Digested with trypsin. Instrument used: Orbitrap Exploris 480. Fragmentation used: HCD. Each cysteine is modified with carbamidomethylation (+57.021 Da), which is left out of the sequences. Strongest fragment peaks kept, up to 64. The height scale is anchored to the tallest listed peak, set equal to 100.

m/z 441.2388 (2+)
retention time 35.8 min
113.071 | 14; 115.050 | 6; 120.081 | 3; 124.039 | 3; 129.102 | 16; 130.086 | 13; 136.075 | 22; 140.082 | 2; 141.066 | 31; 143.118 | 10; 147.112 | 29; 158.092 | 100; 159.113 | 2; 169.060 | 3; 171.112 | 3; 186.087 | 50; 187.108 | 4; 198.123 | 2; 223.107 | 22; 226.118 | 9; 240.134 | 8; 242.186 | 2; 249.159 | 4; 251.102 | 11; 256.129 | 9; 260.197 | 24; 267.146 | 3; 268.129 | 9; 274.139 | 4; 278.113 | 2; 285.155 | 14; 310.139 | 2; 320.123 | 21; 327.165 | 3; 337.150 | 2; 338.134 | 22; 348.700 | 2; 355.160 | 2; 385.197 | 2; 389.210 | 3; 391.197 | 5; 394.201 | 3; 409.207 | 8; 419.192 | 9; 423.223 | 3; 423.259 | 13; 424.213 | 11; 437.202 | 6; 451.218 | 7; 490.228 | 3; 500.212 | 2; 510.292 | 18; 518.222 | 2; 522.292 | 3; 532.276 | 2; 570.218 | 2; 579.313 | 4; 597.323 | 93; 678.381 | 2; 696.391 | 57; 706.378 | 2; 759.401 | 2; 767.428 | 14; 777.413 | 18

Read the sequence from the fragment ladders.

The precursor at m/z 441.2388, charge 2+, has a neutral mass of 880.463 Da.

y ladder from the C-terminus, baseline water + proton = 19.018:
y1 147.112: +128.094 = K
y2 260.197: +113.085 = L/I
y3 423.259: +163.062 = Y
y4 510.292: +87.033 = S
y5 597.323: +87.031 = S
y6 696.391: +99.068 = V
y7 767.428: +71.037 = A
From: last y ion; to: whole peptide (MH+); difference: 114.04 = N

b fragments, read from the N-terminus, starting with one proton (1.007):
b2 186.087: +185.080 = tentatively A + N, or G + Q, order unknown
b3 285.155: +99.068 = V

For the matched peptide, NAVSSYIK, the calculated mass is 880.465 Da. Caveat: nothing in these steps tells L from I.

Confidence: 0.99
Matched peaks: y1-H2O 129.102; y1-NH3 130.086; immonium Y 136.075; internal-AV-CO 143.118; y1 147.112; a2 158.092; internal-VS-CO 159.113; b2-NH3 169.060; internal-AV 171.112; b2 186.087; internal-VS 187.108; internal-SY-CO 223.107; y2-H2O 242.186; internal-SY 251.102; internal-VSS-H2O 256.129; y2 260.197; b3-H2O 267.146; b3-NH3 268.129; internal-VSS 274.139; b3 285.155; internal-SSY-H2O 320.123; internal-SSY 338.134; y6 2+ 348.700; b4-NH3 355.160; y3 423.259; internal-VSSY 437.202; internal-SSYI 451.218; y4 510.292; y5-H2O 579.313; y5 597.323; y6-H2O 678.381; y6 696.391; y7 767.428